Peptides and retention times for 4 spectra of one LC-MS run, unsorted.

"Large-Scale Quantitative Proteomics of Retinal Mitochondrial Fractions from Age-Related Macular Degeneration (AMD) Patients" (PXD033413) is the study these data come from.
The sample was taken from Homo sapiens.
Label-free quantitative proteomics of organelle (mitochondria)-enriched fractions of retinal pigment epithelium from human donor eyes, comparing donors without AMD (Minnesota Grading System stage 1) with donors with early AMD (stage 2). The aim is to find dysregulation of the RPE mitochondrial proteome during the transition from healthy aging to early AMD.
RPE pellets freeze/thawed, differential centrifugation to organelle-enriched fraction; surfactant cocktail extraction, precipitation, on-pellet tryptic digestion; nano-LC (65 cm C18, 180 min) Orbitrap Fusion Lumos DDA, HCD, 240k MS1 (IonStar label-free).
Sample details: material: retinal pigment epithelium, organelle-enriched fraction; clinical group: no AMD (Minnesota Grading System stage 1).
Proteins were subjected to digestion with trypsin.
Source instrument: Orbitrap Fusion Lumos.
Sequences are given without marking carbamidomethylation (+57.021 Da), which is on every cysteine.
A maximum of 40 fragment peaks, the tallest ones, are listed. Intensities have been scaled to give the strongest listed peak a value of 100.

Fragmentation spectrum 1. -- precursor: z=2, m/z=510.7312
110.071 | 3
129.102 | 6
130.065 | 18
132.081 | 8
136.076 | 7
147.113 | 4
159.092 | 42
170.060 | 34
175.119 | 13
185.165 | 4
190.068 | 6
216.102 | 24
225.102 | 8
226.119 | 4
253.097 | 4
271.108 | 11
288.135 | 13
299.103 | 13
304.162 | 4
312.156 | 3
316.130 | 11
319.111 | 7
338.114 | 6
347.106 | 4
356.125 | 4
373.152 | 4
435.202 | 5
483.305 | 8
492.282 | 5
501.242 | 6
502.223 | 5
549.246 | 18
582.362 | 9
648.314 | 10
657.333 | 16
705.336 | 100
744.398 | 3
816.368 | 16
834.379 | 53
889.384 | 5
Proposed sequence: WEGVNMER - 99%
Fragment annotation: 175.119 y1; 304.162 y2; 435.202 y3; 549.246 y4; 648.314 y5; 705.336 y6; 834.379 y7; 316.130 b2; 373.152 b3; 816.368 y7-H2O; 288.135 a2; 502.223 precursor-NH3²⁺; 159.092 immonium W
tR = 39.9 min

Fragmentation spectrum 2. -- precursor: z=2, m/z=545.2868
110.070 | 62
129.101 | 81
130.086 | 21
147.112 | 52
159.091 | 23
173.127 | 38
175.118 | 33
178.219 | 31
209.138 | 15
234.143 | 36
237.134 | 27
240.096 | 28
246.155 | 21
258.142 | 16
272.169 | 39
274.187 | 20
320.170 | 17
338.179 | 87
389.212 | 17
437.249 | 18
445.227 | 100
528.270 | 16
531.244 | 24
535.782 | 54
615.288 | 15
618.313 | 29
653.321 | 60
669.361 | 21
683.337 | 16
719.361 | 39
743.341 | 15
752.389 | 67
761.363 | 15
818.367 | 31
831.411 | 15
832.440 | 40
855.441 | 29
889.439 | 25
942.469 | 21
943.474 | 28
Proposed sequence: SLHVTYNQK - 99%
Fragment annotation: 147.112 y1; 389.212 y3; 653.321 y5; 752.389 y6; 889.439 y7; 445.227 y7²⁺; 338.179 b3; 437.249 b4; 129.101 y1-H2O; 130.086 y1-NH3; 258.142 y2-NH3; 320.170 b3-H2O; 173.127 a2; 209.138 internal HV-CO; 237.134 internal HV; 110.070 immonium H
tR = 24.8 min

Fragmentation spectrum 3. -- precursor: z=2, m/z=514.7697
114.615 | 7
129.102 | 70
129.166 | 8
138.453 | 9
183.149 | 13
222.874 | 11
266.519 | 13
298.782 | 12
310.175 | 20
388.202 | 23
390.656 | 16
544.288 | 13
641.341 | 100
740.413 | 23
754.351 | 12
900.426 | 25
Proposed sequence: KCVPPHYK - 99%
Fragment annotation: 310.175 y2; 544.288 y4; 641.341 y5; 740.413 y6; 900.426 y7; 388.202 b3; 129.102 y1-H2O
tR = 21.0 min

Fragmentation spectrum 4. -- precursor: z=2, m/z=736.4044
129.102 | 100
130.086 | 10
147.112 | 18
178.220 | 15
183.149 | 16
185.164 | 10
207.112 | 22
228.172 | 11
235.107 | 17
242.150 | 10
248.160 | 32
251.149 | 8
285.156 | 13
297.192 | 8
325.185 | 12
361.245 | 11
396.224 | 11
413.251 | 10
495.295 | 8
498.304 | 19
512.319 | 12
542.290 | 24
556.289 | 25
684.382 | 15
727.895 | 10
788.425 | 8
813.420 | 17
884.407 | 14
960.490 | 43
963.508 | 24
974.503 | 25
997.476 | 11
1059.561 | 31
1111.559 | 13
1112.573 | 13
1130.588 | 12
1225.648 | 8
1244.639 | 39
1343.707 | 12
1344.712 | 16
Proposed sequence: KVNAVFEWHITK - 99%
Fragment annotation: 147.112 y1; 248.160 y2; 361.245 y3; 498.304 y4; 684.382 y5; 813.420 y6; 960.490 y7; 1059.561 y8; 1130.588 y9; 1244.639 y10; 1343.707 y11; 228.172 b2; 413.251 b4; 512.319 b5; 788.425 b7; 974.503 b8; 1111.559 b9; 556.289 b9²⁺; 129.102 y1-H2O; 130.086 y1-NH3; 1112.573 y9-H2O; 325.185 b3-NH3; 396.224 b4-NH3; 495.295 b5-NH3; 727.895 precursor-NH3²⁺; 251.149 internal HI; 285.156 internal VNA; 1344.712 y11 isotope
tR = 56.4 min